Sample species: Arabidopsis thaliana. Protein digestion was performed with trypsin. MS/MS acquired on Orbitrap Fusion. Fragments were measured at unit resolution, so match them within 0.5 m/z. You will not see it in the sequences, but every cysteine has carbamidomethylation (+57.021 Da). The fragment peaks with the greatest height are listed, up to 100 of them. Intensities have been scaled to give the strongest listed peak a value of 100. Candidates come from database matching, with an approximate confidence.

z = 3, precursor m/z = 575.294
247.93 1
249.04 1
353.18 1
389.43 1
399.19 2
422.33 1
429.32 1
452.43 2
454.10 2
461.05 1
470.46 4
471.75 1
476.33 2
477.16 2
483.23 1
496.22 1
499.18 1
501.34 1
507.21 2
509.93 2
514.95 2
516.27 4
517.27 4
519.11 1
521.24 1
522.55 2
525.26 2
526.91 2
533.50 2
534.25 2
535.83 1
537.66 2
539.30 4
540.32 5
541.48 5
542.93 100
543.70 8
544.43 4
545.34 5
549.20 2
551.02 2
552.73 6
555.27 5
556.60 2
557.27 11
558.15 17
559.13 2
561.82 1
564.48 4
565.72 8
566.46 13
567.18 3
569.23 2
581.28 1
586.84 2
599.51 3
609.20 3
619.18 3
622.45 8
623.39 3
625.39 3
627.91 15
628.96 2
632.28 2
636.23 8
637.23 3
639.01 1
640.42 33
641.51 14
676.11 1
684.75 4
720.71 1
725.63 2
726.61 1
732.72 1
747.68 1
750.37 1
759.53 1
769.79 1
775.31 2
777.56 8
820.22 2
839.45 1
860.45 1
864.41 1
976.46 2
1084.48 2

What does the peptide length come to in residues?
It contains 16 residues.

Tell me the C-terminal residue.
R = arginine.

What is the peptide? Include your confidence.
AVSVIGLGYDLCSDVR [0.99]

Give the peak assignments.
  470.46 b5
  542.93 y9^2+
  599.51 y10^2+
  622.45 b7-H2O
  623.39 b7-H2O isotope
  627.91 y11^2+
  636.23 y5
  637.23 y5 isotope
  640.42 b7
  641.51 b7 isotope
  777.56 y14^2+